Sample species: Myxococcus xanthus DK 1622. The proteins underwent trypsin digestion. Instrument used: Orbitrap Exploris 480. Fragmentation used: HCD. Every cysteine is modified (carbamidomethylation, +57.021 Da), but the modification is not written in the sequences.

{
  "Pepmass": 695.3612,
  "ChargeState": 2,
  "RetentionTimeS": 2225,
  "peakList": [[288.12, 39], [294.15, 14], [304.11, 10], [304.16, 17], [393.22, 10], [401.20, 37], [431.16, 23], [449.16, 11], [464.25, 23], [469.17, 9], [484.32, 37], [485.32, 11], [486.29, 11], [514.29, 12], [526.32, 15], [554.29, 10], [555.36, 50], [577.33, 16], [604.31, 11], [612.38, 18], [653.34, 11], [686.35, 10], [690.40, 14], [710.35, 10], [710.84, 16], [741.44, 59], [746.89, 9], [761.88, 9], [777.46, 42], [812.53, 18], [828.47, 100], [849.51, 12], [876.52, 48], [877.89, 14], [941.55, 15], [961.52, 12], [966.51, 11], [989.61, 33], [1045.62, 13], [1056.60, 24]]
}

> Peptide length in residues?
12 residues.

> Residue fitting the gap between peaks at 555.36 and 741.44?
It works out to 186.08, which fits tryptophan (W) (residue mass 186.08).

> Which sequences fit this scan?
EGFDLSWAPLVR (confident, 99%)

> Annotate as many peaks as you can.
y4: 484.32
y5: 555.36
y6: 741.44
y7: 828.47
y8: 941.55
y9: 1056.60
b4: 449.16
b4-H2O: 431.16
prec-H2O^2: 686.35

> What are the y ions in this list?
y4, y5, y6, y7, y8 and y9.